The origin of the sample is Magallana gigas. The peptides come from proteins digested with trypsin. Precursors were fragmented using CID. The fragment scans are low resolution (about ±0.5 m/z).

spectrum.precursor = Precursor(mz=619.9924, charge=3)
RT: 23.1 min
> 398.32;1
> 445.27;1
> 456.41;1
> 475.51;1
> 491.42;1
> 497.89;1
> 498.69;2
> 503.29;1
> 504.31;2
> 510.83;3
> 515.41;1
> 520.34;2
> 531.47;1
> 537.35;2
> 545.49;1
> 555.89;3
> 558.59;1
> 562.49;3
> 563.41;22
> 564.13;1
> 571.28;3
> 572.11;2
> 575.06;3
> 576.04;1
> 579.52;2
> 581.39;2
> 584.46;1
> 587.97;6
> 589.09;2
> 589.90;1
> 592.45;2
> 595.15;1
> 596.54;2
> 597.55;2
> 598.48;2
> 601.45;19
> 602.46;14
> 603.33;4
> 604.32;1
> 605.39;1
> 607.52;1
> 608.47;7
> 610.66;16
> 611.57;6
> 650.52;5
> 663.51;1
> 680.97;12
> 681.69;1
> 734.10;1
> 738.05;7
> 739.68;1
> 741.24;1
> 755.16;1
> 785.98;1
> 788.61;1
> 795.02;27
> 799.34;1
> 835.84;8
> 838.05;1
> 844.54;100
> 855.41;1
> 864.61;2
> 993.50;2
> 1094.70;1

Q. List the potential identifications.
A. AVVNNPSGVKNDTTVTNK (firm)

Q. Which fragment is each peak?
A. 510.83 (y9 2+), 562.49 (y5), 563.41 (y16 3+), 596.54 (y17 3+), 680.97 (y13 2+), 738.05 (y14 2+), 795.02 (y15 2+), 844.54 (y16 2+)